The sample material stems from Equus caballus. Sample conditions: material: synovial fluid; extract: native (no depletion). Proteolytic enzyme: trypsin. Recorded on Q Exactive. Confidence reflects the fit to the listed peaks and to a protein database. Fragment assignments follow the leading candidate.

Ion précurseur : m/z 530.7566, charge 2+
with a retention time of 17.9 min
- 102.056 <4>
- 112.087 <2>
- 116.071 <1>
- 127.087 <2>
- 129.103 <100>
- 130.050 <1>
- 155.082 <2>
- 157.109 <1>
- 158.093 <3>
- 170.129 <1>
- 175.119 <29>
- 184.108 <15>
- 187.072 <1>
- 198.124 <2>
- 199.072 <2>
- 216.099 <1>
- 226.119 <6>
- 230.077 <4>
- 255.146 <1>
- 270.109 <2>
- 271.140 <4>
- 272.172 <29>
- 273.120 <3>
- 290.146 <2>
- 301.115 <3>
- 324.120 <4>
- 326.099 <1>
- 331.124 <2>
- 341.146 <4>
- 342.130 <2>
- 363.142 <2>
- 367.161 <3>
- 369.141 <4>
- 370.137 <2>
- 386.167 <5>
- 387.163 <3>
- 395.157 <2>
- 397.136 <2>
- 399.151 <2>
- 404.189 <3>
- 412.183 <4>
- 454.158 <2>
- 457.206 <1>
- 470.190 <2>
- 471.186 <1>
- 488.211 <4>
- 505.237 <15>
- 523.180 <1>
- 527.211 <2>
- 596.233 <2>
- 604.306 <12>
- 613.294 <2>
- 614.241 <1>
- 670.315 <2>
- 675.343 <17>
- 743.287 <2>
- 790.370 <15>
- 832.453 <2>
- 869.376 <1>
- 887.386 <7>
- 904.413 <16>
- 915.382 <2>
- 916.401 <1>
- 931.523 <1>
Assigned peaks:
112.09	imm(R-NH3)
129.10	a1
157.11	y1-H2O
158.09	y1-NH3
175.12	y1
187.07	internal-DA
216.10	internal-TN
230.08	internal-ND
271.14	b2
273.12	y2-NH3
290.15	y2
301.12	internal-NDA
331.12	internal-TND
369.14	b3-NH3
386.17	b3
387.16	y3-NH3
404.19	y3
457.21	b4
488.21	y4-NH3
505.24	y4
604.31	y5
675.34	y6
790.37	y7
887.39	y8-NH3
904.41	y8
Putative IDs:
1) [Carbamidomethyl]-VNDAVTNDR	85%
Modified residues: carbamidomethylation on the N-terminus
Molecular formula: C41H69N15O18
Backbone bonds with an ion: 8 of 8
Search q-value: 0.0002
Neutral mass: 1059.499 Da